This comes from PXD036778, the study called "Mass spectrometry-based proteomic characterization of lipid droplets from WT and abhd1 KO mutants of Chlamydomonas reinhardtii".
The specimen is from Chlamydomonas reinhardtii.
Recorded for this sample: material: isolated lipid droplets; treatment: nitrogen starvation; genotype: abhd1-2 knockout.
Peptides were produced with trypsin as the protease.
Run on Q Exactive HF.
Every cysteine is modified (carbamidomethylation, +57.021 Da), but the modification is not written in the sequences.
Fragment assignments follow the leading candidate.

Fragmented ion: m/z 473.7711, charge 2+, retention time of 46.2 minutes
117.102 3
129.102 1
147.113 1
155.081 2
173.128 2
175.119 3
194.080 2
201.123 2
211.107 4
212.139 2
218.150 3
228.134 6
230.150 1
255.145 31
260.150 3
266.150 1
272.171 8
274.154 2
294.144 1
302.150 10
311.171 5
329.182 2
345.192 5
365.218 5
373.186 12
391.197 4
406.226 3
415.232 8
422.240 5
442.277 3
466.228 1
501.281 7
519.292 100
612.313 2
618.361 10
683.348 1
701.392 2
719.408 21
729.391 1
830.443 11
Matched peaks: y1 +K = 147.113, y2 +A = 218.150, y3 +F = 365.218, y4 +G = 422.240, y5 +P = 519.292, y5(2+) = 260.150, y6 +V = 618.361, y7 +T = 719.408, b2 +VQ = 228.134, b3 +T = 329.182, b7 = 729.391, y1-H2O = 129.102, y2-NH3 = 201.123, y7-H2O = 701.392, y8-NH3 = 830.443, y8-H2O(2+) = 415.232, b2-NH3 = 211.107, b3-H2O = 311.171, internal PG = 155.081, internal PGF = 302.150, internal PGFA = 373.186
First choice: VQTVPGFAK (confidence 99%)
Modifications: none; Chemical formula: C44H71N11O12; Explained intensity: 72%; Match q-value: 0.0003; Protein match: CR057 protein (CHLRE_03g172300v5, Q84X74); Residues: 187-195; Organism: Chlamydomonas reinhardtii; Order not fixed by the main ion series: V1-Q2